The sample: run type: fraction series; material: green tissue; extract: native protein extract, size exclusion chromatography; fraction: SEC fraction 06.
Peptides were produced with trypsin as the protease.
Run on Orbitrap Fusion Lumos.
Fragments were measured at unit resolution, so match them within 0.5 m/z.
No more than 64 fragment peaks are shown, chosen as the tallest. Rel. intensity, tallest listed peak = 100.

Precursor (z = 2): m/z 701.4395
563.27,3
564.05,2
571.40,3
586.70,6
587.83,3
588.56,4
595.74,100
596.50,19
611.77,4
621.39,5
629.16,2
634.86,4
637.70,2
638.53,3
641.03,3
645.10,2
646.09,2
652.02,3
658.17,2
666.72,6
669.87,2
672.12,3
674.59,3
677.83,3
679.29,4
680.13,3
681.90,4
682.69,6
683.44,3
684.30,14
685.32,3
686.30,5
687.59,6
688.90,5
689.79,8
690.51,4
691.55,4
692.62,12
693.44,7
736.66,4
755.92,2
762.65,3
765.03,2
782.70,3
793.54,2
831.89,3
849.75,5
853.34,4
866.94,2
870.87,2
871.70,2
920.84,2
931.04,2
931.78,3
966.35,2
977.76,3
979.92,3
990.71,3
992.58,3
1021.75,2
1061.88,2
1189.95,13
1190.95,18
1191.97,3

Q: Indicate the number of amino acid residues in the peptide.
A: 13 residues.

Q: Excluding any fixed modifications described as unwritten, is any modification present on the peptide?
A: No, none to report.

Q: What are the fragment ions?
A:
595.74: y11 2+
1189.95: y11
692.62: precursor-H2O 2+
666.72: b7
849.75: y7
736.66: y6
979.92: b10
920.84: y8
1021.75: y9

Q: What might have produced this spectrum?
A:
  IVPATAISLLLYK (confidence 99%)

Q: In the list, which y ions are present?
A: y6, y7, y8, y9 and y11.